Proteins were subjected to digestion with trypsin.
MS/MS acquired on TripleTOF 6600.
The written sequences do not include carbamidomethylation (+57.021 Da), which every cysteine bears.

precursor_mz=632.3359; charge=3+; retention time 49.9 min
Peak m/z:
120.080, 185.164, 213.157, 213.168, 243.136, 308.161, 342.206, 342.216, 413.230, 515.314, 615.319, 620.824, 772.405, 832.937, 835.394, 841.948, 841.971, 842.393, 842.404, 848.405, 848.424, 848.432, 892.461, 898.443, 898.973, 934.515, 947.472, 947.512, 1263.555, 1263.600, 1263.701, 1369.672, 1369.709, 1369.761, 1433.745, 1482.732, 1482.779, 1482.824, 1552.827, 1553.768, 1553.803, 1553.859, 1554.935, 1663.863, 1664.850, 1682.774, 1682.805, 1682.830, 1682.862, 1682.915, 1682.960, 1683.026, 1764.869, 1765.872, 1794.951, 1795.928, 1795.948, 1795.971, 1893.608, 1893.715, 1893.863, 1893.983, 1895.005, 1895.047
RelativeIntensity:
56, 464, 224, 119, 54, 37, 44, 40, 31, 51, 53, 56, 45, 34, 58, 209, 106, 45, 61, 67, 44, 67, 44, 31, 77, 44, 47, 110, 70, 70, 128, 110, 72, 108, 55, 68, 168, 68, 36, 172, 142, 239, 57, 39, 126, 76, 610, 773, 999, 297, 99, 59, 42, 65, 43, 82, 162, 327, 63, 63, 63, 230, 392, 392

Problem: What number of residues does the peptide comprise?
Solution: It has 18 residues.

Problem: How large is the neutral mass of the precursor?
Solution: That works out to 1893.986 Da: (m/z − 1.00728) × 3.

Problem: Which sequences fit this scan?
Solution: VLEAIEGHVVGEAELTTK [strong]

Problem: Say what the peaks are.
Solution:
1682.862: y16
185.164: a2
1895.005: precursor
213.157: b2
841.948: y16++
1482.779: y14
1795.948: y17
1553.803: y15
1664.850: y16-H2O
947.512: y9
1369.709: y13
848.432: y8
620.824: y12++
1433.745: b14
342.206: b3
832.937: y16-H2O++